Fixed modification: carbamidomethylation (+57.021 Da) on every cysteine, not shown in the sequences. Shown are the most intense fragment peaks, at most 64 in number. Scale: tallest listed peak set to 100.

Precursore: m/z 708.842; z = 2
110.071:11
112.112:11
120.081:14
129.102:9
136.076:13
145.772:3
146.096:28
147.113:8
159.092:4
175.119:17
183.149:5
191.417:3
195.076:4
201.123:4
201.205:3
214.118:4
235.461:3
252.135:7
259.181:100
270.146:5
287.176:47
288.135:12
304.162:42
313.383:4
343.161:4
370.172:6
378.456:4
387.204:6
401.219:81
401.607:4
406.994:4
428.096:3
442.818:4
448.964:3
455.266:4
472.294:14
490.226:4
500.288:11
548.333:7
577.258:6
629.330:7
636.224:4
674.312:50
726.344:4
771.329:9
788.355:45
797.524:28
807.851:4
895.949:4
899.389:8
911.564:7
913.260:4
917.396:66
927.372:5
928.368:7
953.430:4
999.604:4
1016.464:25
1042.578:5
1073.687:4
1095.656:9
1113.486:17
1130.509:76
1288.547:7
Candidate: [+26.0157]-LFNVENPSADER
P(correct): 75%
Alternatives: other (prob. 25%)
Measured neutral mass: 1415.669 Da
Peak assignments: a1 (112.112) | imm F (120.081) | y1 (175.119) | int. NV (214.118) | a2 (259.181) | b2 (287.176) | y2 (304.162) | int. NVE (343.161) | int. NPSA (370.172) | b3 (401.219) | a4 (472.294) | y4 (490.226) | b4 (500.288) | y5 (577.258) | b5 (629.330) | y6 (674.312) | b6-NH3 (726.344) | y7-NH3 (771.329) | y7 (788.355) | y8-H2O (899.389) | y8 (917.396) | y9 (1016.464) | y10-NH3 (1113.486) | y10 (1130.509)

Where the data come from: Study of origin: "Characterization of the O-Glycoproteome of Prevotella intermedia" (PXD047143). Biological source: Prevotella intermedia ATCC 25611 = DSM 20706. Conditions of this sample: strain: ATCC 25611. The digest was prepared with trypsin. Recorded on Orbitrap Fusion Lumos.